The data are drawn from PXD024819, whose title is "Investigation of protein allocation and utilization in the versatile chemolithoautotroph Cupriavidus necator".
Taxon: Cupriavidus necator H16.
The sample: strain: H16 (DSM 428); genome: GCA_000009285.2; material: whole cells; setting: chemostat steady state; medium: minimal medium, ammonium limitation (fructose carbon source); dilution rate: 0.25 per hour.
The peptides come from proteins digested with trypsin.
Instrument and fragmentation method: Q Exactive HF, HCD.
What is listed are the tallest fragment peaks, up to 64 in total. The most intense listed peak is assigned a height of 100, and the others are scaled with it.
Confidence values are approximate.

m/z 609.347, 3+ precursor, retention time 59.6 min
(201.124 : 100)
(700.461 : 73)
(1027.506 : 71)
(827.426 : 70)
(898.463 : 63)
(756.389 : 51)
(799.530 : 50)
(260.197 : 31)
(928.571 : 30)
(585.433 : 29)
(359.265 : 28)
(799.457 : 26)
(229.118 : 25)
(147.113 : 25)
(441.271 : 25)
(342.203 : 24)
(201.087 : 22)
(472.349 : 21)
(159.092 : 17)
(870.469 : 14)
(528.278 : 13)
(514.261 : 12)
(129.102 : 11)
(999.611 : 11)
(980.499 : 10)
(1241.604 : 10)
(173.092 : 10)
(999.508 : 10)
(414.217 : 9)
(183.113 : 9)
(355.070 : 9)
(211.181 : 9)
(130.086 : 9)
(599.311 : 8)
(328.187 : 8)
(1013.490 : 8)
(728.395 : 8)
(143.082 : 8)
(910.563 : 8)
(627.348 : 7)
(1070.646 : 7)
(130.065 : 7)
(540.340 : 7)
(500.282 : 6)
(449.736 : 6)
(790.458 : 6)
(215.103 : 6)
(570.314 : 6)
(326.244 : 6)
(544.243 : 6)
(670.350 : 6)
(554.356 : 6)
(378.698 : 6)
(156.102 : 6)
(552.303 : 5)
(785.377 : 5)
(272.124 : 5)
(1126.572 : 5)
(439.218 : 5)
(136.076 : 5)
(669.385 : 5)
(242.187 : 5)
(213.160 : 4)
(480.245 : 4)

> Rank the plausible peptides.
DIERLEAAEVDLLVLK
Estimated probability: 0.99
Competing matches: n/a

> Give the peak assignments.
mz,ion
129.10,y1-H2O
130.09,y1-NH3
143.08,internal AA
147.11,y1
173.09,internal EA-CO
201.09,internal EA
201.12,a2
213.16,internal LV
215.10,internal VD
229.12,b2
242.19,y2-H2O
260.20,y2
272.12,internal EAA
326.24,internal LLV
328.19,internal VDL
342.20,internal DLL
359.27,y3
378.70,b6^2
414.22,b7^2
441.27,internal VDLL
449.74,b8^2
472.35,y4
514.26,b4
528.28,internal ERLE
585.43,y5
627.35,b5
700.46,y6
728.40,a6
756.39,b6
790.46,y14-H2O^2
799.46,y14^2
799.53,y7
827.43,b7
870.47,a8
898.46,b8
910.56,y8-H2O
928.57,y8
999.51,a9
999.61,y9
1027.51,b9
1070.65,y10
1126.57,b10
1241.60,b11

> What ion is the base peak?
m/z 201.124 represents a2, namely the first 2 residues (DI), charge 1+, minus CO.

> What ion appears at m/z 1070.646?
m/z 1070.646: y10, the last 10 residues (AAEVDLLVLK), charge 1+.

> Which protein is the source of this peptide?
Large ribosomal subunit protein uL15 (rplO, Q0K638), residues 81 to 96.